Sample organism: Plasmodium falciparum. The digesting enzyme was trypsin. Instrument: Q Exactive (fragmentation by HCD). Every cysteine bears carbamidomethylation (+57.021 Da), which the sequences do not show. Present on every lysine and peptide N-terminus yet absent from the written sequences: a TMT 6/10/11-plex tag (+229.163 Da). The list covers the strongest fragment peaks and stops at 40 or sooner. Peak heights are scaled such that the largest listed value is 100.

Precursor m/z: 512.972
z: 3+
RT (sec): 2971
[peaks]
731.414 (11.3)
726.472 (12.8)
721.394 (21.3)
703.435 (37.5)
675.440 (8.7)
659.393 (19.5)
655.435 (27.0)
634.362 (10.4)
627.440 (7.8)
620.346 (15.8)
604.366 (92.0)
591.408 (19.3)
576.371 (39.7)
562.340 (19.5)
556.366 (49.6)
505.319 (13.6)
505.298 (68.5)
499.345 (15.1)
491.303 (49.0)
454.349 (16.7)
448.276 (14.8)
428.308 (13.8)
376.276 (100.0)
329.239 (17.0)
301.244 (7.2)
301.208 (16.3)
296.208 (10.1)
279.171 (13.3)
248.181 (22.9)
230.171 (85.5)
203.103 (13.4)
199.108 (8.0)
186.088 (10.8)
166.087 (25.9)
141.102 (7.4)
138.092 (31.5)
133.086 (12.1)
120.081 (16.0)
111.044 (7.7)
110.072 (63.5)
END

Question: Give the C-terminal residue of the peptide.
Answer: Lysine [K].

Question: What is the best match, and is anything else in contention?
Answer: AFGVVITEDK (prob. 0.99)

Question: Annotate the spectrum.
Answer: 376.276 -> y1 +K; 491.303 -> y2 +D; 620.346 -> y3 +E; 721.394 -> y4 +T; 301.208 -> b1 +A; 448.276 -> b2 +F; 505.298 -> b3 +G; 604.366 -> b4 +V; 703.435 -> b5 +V; 576.371 -> a4; 675.440 -> a5; 120.081 -> Imm-F; 230.171 -> intact tag